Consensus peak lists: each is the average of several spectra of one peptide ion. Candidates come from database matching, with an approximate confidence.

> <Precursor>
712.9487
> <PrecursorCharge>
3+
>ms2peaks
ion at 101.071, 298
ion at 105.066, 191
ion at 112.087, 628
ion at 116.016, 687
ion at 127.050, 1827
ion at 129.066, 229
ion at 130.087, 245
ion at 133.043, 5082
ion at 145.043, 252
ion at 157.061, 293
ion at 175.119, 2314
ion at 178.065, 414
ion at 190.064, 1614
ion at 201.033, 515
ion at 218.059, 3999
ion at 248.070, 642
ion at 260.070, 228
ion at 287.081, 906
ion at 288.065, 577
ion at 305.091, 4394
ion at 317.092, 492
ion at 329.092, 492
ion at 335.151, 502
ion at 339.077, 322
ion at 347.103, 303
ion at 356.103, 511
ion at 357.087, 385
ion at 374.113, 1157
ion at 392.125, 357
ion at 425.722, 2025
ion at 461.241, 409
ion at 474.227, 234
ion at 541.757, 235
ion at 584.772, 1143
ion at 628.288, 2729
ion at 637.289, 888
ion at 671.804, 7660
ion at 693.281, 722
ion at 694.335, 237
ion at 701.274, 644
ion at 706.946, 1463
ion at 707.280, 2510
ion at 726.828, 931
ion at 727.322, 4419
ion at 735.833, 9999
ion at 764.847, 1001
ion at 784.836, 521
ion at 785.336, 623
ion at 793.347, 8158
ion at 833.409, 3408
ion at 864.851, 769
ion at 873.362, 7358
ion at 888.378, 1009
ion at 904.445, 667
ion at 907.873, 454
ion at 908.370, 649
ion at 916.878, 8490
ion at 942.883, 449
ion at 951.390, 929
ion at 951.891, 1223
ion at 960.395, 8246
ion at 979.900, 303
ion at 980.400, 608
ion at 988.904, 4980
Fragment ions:
m/z 101.071: imm. Q
m/z 112.087: imm. R-NH3
m/z 133.043: a1
m/z 175.119: y1
m/z 190.064: a2
m/z 218.059: b2
m/z 248.070: int(SC(cam))
m/z 287.081: b3-H2O
m/z 305.091: b3
m/z 374.113: b4-H2O
m/z 392.125: b4
m/z 425.722: y6²⁺
m/z 461.241: y7²⁺
m/z 474.227: y3-NH3
m/z 584.772: y9²⁺
m/z 628.288: y10²⁺
m/z 637.289: y4-NH3
m/z 671.804: y11²⁺
m/z 706.946: precursor-H2O³⁺
m/z 707.280: precursor-NH3³⁺
m/z 726.828: y12-H2O²⁺
m/z 727.322: y12-NH3²⁺
m/z 735.833: y12²⁺
m/z 784.836: y13-NH3²⁺
m/z 785.336: y13-NH3²⁺ iso1
m/z 793.347: y13²⁺
m/z 833.409: y6-NH3
m/z 864.851: y14-NH3²⁺
m/z 873.362: y14²⁺
m/z 904.445: y7-NH3
m/z 907.873: y15-H2O²⁺
m/z 908.370: y15-NH3²⁺
m/z 916.878: y15²⁺
m/z 951.390: y16-H2O²⁺
m/z 951.891: y16-H2O²⁺ iso1
m/z 960.395: y16²⁺
m/z 979.900: y17-H2O²⁺
m/z 980.400: y17-NH3²⁺
m/z 988.904: y17²⁺
Putative peptide: C(cam)GSSC(cam)DQSSSC(cam)APVYC(cam)RR (0.99)
Mods: carbamidomethylation on C1, carbamidomethylation on C5, carbamidomethylation on C11 and carbamidomethylation on C16 | Molecular formula: C80H129N29O32S4 | Monoisotopic mass: 2135.8241 Da | Cleavages seen: 12 of 17 | Protein: Keratin-associated protein 9-4 (KRTAP9-4, Q9BYQ2) | Protein positions: 86-103 | Protein's organism: Homo sapiens

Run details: Derived from Homo sapiens. The fragments were produced by HCD.